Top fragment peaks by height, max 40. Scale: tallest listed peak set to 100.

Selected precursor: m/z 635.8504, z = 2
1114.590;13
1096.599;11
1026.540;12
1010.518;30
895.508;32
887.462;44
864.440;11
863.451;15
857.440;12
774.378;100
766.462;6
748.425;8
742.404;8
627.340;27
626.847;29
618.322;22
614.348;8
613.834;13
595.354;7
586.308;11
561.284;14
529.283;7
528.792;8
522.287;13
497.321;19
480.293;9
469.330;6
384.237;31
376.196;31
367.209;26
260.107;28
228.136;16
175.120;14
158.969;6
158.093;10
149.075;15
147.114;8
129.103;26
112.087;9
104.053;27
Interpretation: VQRIPATESGGR, 0.99
Calculated monoisotopic mass: 1269.6789 Da
Matched intensity: 59%
Cleavages seen: 6 of 11
Stretches of unproven order: V1-Q2, P5-T7, S9-G11
Assignments:
1114.590;13 (unassigned)
1096.599;11 (unassigned)
1026.540;12 (y10-NH3)
1010.518;30 (unassigned)
895.508;32 (b8)
887.462;44 (y9)
864.440;11 (unassigned)
863.451;15 (unassigned)
857.440;12 (unassigned)
774.378;100 (y8)
766.462;6 (b7)
748.425;8 (unassigned)
742.404;8 (unassigned)
627.340;27 (p-NH3++)
626.847;29 (p-H2O++)
618.322;22 (unassigned)
614.348;8 (unassigned)
613.834;13 (unassigned)
595.354;7 (unassigned)
586.308;11 (unassigned)
561.284;14 (unassigned)
529.283;7 (unassigned)
528.792;8 (unassigned)
522.287;13 (y10++)
497.321;19 (b4)
480.293;9 (b4-NH3)
469.330;6 (a4)
384.237;31 (b3)
376.196;31 (y4)
367.209;26 (b3-NH3)
260.107;28 (unassigned)
228.136;16 (b2)
175.120;14 (y1)
158.969;6 (unassigned)
158.093;10 (y1-NH3)
149.075;15 (unassigned)
147.114;8 (unassigned)
129.103;26 (unassigned)
112.087;9 (R-NH3 immonium)
104.053;27 (unassigned)

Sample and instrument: Species sampled: Acididesulfobacillus acetoxydans. Acididesulfobacillus acetoxydans, an acidophilic sulfate reducer, was grown with nitrate or sulfate as electron acceptor to find enzymes of dissimilatory nitrate reduction to ammonium. Comparative proteomics of four biological replicates per condition was performed. Sample details: strain: DSM 29876; material: cells; medium: anoxic basal medium with glycerol and yeast extract; time: mid-exponential phase; treatment: sulfate as electron acceptor (20 mM sulfate). Digested with trypsin. Acquired on Orbitrap Exploris 480 with HCD.